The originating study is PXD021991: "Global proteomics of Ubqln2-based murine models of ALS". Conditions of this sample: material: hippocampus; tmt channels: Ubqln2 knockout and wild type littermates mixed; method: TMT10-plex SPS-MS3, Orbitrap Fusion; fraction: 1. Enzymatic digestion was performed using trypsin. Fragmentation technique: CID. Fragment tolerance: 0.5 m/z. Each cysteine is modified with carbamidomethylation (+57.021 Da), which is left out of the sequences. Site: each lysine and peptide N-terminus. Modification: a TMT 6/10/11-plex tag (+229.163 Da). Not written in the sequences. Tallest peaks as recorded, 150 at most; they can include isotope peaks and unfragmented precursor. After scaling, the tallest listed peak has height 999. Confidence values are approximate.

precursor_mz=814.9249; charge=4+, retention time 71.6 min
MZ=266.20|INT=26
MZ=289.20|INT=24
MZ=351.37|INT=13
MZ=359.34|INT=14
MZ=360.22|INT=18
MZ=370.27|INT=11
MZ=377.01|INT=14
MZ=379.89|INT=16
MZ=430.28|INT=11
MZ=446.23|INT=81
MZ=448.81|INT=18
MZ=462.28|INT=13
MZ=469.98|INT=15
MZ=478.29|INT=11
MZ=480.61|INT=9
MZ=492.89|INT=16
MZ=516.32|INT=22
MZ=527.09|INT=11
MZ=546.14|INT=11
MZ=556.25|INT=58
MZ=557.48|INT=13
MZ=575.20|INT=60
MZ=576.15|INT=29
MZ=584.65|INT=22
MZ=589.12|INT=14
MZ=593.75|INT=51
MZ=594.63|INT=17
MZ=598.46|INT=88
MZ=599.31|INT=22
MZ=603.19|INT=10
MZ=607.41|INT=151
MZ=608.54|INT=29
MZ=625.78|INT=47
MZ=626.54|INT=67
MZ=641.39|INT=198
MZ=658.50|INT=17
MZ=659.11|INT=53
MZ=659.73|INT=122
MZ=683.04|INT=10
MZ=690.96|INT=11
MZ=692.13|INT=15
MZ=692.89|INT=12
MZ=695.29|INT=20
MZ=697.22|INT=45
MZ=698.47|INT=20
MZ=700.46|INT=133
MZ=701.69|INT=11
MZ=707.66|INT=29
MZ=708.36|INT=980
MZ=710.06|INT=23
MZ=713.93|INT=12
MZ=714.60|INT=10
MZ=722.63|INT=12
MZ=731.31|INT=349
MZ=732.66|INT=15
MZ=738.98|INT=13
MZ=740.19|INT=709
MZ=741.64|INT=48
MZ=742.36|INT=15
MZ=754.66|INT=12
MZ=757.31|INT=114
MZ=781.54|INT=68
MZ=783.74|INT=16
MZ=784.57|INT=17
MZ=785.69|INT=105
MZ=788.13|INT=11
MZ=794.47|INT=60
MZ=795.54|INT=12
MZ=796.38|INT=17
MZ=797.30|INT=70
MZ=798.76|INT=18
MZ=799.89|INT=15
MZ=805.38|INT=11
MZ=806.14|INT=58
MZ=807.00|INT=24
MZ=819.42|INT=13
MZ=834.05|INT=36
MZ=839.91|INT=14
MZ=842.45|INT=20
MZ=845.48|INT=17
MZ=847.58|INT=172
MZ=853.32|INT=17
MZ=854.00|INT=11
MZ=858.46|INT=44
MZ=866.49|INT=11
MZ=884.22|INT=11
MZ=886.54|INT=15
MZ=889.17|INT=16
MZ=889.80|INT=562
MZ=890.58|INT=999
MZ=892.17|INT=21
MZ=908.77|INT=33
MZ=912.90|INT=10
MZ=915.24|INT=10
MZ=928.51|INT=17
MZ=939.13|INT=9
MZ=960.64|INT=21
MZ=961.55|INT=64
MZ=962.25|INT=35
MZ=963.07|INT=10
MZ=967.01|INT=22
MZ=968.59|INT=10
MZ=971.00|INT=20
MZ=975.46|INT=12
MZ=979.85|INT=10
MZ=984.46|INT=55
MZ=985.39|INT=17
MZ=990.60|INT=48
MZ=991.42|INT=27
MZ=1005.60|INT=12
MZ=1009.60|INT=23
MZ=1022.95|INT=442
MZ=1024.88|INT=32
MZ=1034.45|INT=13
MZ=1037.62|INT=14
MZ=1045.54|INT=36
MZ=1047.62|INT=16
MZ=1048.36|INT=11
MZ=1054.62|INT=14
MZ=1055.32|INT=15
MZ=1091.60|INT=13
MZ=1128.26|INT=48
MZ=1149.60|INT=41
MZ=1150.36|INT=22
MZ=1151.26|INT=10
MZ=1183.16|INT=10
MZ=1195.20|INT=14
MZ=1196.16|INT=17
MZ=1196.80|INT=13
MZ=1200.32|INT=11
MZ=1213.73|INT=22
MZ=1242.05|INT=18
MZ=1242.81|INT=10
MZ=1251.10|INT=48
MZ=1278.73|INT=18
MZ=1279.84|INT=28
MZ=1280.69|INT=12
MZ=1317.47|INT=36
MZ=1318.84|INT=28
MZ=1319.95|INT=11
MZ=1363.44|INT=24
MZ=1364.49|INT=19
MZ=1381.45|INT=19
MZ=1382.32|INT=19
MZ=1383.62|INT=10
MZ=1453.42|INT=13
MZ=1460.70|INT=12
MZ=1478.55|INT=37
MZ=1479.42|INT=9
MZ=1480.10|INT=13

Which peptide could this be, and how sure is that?
1. HYPAPEGPAPAPPGPLPPAPNSGTGPSGVAGGR 99%

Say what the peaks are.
[(289.20, "y3"), (516.32, "y6"), (598.46, "y14-H2O(2+)"), (607.41, "y14(2+)"), (659.73, "b11(2+)"), (698.47, "b4"), (700.46, "y8"), (708.36, "b12(2+)"), (731.31, "y17-H2O(2+) or y17-NH3(2+)"), (740.19, "y17(2+)"), (757.31, "y9"), (858.46, "y10"), (889.80, "b16(2+)"), (984.46, "y12-H2O"), (985.39, "y12-H2O 13C"), (1022.95, "b19(2+)"), (1128.26, "b21(2+)"), (1149.60, "b9"), (1213.73, "y14")]